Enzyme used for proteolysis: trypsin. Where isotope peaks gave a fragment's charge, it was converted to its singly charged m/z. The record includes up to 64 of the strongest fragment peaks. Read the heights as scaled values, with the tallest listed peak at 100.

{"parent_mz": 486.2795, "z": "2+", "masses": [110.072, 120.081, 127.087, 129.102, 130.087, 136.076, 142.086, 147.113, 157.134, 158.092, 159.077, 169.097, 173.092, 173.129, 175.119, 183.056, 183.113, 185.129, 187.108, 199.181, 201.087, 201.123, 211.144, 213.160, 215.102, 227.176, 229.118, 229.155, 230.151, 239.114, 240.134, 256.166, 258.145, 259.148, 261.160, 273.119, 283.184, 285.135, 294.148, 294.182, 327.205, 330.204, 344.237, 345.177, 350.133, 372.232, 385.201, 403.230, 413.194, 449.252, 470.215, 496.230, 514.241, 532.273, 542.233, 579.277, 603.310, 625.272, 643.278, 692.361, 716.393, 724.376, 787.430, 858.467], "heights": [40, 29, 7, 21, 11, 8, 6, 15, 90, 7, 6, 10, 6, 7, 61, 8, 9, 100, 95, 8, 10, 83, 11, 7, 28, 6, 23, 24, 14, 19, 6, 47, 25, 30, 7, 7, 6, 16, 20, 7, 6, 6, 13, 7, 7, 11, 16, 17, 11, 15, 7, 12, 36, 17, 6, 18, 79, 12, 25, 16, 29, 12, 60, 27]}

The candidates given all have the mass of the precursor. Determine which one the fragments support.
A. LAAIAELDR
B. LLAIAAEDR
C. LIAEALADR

A, that is, LAAIAELDR.

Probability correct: 0.99
Peak assignments:
175.119,y1+ +R
403.230,y3+ +LD
532.273,y4+ +E
603.310,y5+ +A
716.393,y6+ +I
787.430,y7+ +A
858.467,y8+ +A
185.129,b2+ +LA
256.166,b3+ +A
158.092,y1-NH3+
273.119,y2-NH3+
157.134,a2+
327.205,int AAIA